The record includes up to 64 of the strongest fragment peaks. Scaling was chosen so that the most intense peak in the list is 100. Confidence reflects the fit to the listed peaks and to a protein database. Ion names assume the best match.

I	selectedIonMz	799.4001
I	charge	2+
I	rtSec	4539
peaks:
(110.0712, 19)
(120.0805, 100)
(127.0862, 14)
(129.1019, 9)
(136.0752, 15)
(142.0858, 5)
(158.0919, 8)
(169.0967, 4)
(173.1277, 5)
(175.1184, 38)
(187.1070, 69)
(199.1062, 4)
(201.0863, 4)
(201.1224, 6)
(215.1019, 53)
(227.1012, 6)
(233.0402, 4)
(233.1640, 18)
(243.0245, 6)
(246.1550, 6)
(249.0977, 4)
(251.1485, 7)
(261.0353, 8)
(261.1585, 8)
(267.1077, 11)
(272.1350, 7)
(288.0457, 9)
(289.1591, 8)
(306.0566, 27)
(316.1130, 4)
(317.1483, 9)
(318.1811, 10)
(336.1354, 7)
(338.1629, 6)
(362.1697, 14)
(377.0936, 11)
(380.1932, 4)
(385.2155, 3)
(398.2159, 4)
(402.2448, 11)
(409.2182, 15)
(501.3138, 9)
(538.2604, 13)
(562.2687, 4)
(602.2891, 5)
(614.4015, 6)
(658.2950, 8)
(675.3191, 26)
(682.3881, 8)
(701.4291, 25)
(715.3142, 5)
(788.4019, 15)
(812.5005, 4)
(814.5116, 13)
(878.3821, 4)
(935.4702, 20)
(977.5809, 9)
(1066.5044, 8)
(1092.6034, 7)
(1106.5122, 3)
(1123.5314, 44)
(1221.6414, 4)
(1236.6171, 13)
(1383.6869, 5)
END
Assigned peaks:
175.1184 y1
246.1550 y2
409.2182 y3
538.2604 y4
675.3191 y5
788.4019 y6
935.4702 y7
1066.5044 y8
1123.5314 y9
562.2687 y9 2+
1236.6171 y10
1383.6869 y11
215.1019 b2
362.1697 b3
158.0919 y1-NH3
658.2950 y5-NH3
1106.5122 y9-NH3
187.1070 a2
233.1640 int(FL-CO)
249.0977 int(HE-H2O)
251.1485 int(LH)
261.1585 int(FL)
267.1077 int(HE)
318.1811 int(FLG)
336.1354 int(GMF)
380.1932 int(LHE)
398.2159 int(FLH)
110.0712 H immonium
120.0805 F immonium
136.0752 Y immonium
Call: DVFLGMFLHEYAR
Posterior probability: 0.90
Could also be: none
PTMs: none | Calculated mass: 1596.7759 Da | Error: +6.1 ppm | Share of listed intensity explained: 68% | Backbone bonds with an ion: 11 of 12 | Neutral mass: 1596.786 Da

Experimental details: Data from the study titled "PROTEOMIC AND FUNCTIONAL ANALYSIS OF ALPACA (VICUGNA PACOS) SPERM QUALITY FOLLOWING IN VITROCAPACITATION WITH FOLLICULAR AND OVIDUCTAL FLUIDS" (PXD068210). The biological material was derived from Vicugna pacos. Experimental condition: material: follicular fluid; time: preovulatory (7-9 mm follicles). The proteins were cleaved with trypsin. Instrument and fragmentation method: Q Exactive, HCD.